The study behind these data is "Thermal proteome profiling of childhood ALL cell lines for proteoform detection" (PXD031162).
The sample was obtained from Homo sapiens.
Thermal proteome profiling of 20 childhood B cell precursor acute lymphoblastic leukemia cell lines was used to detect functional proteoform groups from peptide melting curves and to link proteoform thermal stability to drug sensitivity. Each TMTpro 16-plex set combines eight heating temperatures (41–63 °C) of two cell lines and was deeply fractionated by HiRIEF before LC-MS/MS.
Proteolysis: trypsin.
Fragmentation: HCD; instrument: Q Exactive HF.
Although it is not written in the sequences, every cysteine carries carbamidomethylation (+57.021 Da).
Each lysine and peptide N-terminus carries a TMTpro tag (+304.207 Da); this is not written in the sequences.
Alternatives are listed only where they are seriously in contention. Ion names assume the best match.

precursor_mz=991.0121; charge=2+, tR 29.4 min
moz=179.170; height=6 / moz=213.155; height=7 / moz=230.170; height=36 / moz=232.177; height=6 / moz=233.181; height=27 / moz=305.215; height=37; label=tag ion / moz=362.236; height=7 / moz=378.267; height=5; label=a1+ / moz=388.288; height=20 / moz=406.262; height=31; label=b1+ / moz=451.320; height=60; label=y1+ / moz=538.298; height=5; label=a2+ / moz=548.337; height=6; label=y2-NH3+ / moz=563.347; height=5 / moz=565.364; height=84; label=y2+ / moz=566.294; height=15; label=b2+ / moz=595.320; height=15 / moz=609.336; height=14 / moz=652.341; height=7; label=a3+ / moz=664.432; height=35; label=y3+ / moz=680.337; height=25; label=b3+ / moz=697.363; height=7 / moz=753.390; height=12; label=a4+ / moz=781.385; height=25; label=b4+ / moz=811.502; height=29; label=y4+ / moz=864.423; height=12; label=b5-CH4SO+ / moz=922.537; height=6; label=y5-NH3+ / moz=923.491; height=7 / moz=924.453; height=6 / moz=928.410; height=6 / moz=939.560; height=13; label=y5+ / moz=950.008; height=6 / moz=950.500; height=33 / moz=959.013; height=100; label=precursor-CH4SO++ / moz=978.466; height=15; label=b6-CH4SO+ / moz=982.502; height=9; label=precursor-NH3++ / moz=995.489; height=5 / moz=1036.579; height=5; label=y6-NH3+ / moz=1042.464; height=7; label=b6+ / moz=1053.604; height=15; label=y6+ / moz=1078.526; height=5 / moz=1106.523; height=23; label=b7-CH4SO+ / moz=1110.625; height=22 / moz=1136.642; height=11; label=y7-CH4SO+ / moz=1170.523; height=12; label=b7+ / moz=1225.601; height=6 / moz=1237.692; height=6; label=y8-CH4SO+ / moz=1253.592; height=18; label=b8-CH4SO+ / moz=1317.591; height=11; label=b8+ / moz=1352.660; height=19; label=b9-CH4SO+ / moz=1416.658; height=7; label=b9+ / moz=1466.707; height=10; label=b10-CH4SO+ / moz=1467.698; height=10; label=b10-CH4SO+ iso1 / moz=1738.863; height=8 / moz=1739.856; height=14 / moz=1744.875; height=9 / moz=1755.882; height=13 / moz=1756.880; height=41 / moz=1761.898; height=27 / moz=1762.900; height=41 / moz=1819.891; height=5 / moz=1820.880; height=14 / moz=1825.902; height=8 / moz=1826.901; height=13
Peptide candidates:
- TCNTM[+15.9949]NQFVNK [confident]
Modified residues: oxidation on M5 | Calculated mass: 1980.0054 Da | Mass error: +2.1 ppm | Explained intensity: 61% | Cleavages seen: 10 of 10 | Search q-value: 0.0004 | From protein: COP9 signalosome complex subunit 6 (COPS6, Q7L5N1) | Position in protein: 298-308 | Organism: Homo sapiens